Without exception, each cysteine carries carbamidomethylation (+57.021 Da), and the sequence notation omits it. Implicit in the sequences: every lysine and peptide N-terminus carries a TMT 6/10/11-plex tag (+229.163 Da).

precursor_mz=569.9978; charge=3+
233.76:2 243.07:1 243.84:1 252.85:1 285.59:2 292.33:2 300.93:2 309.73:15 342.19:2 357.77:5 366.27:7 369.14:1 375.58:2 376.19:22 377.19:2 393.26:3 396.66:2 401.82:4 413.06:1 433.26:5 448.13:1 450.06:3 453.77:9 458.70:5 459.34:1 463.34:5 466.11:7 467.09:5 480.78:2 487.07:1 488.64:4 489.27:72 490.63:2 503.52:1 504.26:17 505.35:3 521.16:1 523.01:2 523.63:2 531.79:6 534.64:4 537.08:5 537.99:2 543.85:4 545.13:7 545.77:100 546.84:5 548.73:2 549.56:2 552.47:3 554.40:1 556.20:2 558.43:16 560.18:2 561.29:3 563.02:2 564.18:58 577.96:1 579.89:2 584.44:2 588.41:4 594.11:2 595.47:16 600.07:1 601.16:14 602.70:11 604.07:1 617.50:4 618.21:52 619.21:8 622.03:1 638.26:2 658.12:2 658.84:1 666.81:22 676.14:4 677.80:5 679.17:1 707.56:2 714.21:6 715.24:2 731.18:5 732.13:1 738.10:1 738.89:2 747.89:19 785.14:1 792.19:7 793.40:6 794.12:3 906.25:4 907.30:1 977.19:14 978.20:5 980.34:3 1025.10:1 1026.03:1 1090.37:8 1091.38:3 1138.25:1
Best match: QYTGINAINQK
Certainty: 99%
Also possible: nothing close
Mods: only the fixed ones; Theoretical neutral mass: 1706.9721 Da; Mass error: -0.3 ppm; Backbone bonds with an ion: 7 of 10; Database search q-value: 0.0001; Source protein: Actin-related protein 3B (Actr3b, Q641P0); Residues: 255-265; Organism: Mus musculus; Precursor neutral mass: 1706.972 Da; Order taken from the database: Q1-T3, G4-I5
Peak labels: y1+ = 376.19, y2+ = 504.26, y3+ = 618.21, y3++ = 309.73, y4+ = 731.18, y5++ = 401.82, y6++ = 458.70, y8++ = 543.85, b5+ = 792.19, b6+ = 906.25, b6++ = 453.77, b7+ = 977.19, b7++ = 489.27, b8+ = 1090.37, b8++ = 545.77, b9++ = 602.70, y3-NH3+ = 601.16, b10++ or y10-H2O++ = 666.81, prec-H2O+++ = 564.18, y1+ M+1 = 377.19, y2+ M+1 = 505.35, y3+ M+1 = 619.21, y4+ M+1 = 732.13, b6+ M+1 = 907.30, b7+ M+1 = 978.20, b8+ M+1 = 1091.38

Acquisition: Sample source (organism): Mus musculus. Protein cleavage by trypsin. The peptide ions were fragmented by CID. Fragments were measured at unit resolution, so match them within 0.5 m/z.